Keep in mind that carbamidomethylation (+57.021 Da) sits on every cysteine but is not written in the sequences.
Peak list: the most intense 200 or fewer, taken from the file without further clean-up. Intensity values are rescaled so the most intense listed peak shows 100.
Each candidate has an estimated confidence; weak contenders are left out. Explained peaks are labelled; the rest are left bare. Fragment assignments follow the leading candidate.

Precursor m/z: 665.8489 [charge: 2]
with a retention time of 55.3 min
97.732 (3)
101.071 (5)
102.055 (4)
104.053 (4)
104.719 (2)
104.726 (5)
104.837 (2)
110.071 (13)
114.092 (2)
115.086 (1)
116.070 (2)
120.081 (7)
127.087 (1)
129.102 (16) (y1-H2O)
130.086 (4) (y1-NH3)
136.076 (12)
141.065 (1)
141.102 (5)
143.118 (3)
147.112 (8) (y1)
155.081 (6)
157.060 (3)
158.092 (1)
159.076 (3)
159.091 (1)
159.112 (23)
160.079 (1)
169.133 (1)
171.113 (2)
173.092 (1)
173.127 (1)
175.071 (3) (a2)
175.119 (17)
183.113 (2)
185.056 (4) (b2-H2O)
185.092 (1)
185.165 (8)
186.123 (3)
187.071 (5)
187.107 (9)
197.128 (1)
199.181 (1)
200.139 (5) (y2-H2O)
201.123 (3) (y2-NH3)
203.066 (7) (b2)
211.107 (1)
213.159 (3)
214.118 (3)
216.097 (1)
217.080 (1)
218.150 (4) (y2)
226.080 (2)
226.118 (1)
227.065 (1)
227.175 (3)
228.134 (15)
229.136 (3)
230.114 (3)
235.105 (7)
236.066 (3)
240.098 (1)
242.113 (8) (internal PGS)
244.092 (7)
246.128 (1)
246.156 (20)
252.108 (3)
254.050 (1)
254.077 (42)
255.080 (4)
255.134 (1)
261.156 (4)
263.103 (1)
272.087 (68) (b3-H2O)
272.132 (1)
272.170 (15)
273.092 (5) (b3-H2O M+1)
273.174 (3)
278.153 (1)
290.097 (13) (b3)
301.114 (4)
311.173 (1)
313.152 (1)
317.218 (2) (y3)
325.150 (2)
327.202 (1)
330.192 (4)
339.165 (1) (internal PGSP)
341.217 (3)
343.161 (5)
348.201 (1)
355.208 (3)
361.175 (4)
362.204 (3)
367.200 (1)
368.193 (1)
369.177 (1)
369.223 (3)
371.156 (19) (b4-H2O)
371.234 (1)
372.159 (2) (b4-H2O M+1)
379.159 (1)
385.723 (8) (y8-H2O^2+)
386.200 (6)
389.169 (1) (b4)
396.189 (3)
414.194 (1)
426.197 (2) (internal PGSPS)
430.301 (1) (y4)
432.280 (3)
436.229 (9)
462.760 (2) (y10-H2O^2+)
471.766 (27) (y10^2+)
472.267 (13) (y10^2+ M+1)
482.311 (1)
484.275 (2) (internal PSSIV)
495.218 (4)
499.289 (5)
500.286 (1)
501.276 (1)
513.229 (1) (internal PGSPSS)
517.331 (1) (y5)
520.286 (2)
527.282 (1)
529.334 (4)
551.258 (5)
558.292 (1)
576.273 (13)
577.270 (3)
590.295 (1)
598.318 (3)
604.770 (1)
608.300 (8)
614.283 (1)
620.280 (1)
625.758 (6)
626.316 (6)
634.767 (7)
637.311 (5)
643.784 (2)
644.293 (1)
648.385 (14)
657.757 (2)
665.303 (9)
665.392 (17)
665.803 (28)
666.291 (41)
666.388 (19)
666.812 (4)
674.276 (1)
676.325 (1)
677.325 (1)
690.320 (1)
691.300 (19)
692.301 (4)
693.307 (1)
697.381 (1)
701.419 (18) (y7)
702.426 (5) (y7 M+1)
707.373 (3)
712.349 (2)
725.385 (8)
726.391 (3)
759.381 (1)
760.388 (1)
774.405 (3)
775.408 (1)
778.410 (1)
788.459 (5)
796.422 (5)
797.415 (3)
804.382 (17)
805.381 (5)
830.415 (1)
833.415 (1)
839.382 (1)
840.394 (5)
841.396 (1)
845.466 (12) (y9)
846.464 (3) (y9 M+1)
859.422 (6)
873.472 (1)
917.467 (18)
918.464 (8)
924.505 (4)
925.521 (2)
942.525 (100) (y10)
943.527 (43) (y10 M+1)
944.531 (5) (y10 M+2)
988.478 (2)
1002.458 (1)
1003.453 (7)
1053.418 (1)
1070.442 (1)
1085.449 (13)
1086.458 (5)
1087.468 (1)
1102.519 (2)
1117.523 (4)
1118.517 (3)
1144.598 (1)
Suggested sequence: DSSVPGSPSSIVAK [near certain, 99%]
Precursor mass error: +4.2 ppm
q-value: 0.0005
Source protein: Dematin (Dmtn, Q9WV69)
Location: 20-33
Species: Mus musculus
Residues whose order the peaks leave open: D1-S2, G6-S7, P8-S9

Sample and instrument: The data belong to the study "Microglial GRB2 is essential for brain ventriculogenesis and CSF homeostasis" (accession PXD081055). Source organism: Mus musculus. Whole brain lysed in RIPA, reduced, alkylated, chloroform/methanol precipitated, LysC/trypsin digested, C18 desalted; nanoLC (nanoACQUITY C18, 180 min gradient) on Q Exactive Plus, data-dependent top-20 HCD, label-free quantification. Experimental condition: material: whole brain; genotype: wild type (Grb2 fl/fl control). The protease here was trypsin. The peptide ions were fragmented by HCD; the mass spectrometer was Q Exactive Plus.